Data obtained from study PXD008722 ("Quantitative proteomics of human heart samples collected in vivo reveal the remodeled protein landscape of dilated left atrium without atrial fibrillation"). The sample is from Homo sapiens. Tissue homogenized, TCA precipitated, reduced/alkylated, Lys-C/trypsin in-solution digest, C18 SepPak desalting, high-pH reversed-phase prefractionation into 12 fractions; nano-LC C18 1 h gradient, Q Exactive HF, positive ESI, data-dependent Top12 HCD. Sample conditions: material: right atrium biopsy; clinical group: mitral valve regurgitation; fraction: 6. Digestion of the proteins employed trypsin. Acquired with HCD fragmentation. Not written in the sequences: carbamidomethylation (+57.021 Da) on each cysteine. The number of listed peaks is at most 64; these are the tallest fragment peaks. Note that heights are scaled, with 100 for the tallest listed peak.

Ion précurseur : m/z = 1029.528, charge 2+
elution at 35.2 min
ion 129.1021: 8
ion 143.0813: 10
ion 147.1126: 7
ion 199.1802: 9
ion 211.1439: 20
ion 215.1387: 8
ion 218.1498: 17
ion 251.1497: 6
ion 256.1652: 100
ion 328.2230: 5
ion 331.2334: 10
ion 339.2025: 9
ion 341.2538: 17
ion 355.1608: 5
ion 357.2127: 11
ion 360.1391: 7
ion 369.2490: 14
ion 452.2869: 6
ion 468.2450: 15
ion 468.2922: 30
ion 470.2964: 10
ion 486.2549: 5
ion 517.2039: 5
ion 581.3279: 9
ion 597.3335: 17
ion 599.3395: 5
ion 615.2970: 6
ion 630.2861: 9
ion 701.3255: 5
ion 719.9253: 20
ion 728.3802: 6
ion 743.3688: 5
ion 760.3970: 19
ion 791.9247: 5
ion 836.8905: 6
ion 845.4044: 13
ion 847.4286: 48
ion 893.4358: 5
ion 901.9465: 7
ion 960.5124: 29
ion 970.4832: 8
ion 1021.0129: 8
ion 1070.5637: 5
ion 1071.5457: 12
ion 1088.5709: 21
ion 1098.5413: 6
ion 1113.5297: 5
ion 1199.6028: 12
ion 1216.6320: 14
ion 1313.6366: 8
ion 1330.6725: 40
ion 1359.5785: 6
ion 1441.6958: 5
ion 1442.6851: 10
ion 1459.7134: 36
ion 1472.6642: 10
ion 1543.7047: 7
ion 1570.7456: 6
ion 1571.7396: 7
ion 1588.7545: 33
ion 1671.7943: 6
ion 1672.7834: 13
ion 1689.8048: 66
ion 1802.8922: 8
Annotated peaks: {"y1-H2O": 129.1021, "b2": 143.0813, "y1": 147.1126, "internal IT": 215.1387, "y2": 218.1498, "internal HI": 251.1497, "b3": 256.1652, "internal LIT": 328.2230, "y3": 331.2334, "a4": 341.2538, "internal TEE": 360.1391, "b4": 369.2490, "b5-H2O": 452.2869, "y4": 468.2922, "b5": 470.2964, "internal SYEH": 517.2039, "b6-H2O": 581.3279, "y5": 597.3335, "b6": 599.3395, "b7": 728.3802, "y6-NH3": 743.3688, "y6": 760.3970, "y14-NH3 2+": 836.8905, "y14 2+": 845.4044, "y7": 847.4286, "y15-NH3 2+": 893.4358, "y15 2+": 901.9465, "y8": 960.5124, "b9": 970.4832, "parent-NH3 2+": 1021.0129, "y9-H2O": 1070.5637, "y9-NH3": 1071.5457, "y9": 1088.5709, "b10": 1098.5413, "y10-NH3": 1199.6028, "y10": 1216.6320, "y11-NH3": 1313.6366, "y11": 1330.6725, "y12-H2O": 1441.6958, "y12-NH3": 1442.6851, "y12": 1459.7134, "y13-H2O": 1570.7456, "y13-NH3": 1571.7396, "y13": 1588.7545, "y14-H2O": 1671.7943, "y14-NH3": 1672.7834, "y14": 1689.8048, "y15": 1802.8922}
Putative peptide: AALITEENQQLSYEHIAK
Est. probability: 99%
Modifications: none | Elemental formula: C90H144N24O31 | Calculated mass: 2057.0429 Da | Explained intensity: 84% | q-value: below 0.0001 | Order not shown by the fragments: none